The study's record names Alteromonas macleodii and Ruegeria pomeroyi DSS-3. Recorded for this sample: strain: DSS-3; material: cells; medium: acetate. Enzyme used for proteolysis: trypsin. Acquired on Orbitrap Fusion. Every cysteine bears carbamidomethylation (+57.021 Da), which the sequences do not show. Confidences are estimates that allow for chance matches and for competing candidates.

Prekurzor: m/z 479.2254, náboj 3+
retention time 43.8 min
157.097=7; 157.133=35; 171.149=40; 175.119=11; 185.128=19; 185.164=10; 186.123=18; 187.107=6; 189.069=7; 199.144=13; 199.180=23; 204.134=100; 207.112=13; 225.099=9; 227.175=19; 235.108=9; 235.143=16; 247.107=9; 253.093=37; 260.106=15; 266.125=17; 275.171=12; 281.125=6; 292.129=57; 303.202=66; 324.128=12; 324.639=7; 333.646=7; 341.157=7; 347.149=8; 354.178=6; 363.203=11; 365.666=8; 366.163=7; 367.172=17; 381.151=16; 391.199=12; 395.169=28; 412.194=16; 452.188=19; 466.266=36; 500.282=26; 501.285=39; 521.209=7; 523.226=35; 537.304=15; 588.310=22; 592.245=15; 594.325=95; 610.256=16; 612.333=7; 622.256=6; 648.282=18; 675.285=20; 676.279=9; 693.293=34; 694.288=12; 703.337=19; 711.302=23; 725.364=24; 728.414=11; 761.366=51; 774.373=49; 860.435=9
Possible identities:
* AADHQSTMGAYVGK (99%)
Modifications: none
Molecular formula: C60H94N18O21S
Monoisotopic mass: 1434.6562 Da
Mass error: -1.2 ppm
Intensity explained: 49%
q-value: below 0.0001
Protein match: Branched-chain amino acid ABC transporter, periplasmic substrate-binding protein (SPO0825, Q5LV77)
Position in protein: 388-401
Taxon: Ruegeria pomeroyi
Precursor neutral mass: 1434.654 Da
Fragment ions:
157.097=7 [?]; 157.133=35 [?]; 171.149=40 [?]; 175.119=11 [?]; 185.128=19 [?]; 185.164=10 [?]; 186.123=18 [y2-H2O]; 187.107=6 [y2-NH3]; 189.069=7 [?]; 199.144=13 [?]; 199.180=23 [?]; 204.134=100 [y2]; 207.112=13 [?]; 225.099=9 [?]; 227.175=19 [?]; 235.108=9 [?]; 235.143=16 [?]; 247.107=9 [?]; 253.093=37 [?]; 260.106=15 [int MGA]; 266.125=17 [?]; 275.171=12 [?]; 281.125=6 [?]; 292.129=57 [int GAY]; 303.202=66 [y3]; 324.128=12 [int ADH]; 324.639=7 [?]; 333.646=7 [?]; 341.157=7 [?]; 347.149=8 [b7-H2O++]; 354.178=6 [?]; 363.203=11 [?]; 365.666=8 [?]; 366.163=7 [?]; 367.172=17 [a4]; 381.151=16 [int DHQ]; 391.199=12 [int GAYV]; 395.169=28 [b4]; 412.194=16 [?]; 452.188=19 [int ADHQ]; 466.266=36 [y4]; 500.282=26 [?]; 501.285=39 [?]; 521.209=7 [?]; 523.226=35 [b5]; 537.304=15 [y5]; 588.310=22 [?]; 592.245=15 [b6-H2O]; 594.325=95 [y6]; 610.256=16 [b6]; 612.333=7 [?]; 622.256=6 [?]; 648.282=18 [?]; 675.285=20 [?]; 676.279=9 [?]; 693.293=34 [b7-H2O]; 694.288=12 [?]; 703.337=19 [?]; 711.302=23 [b7]; 725.364=24 [y7]; 728.414=11 [?]; 761.366=51 [?]; 774.373=49 [?]; 860.435=9 [?]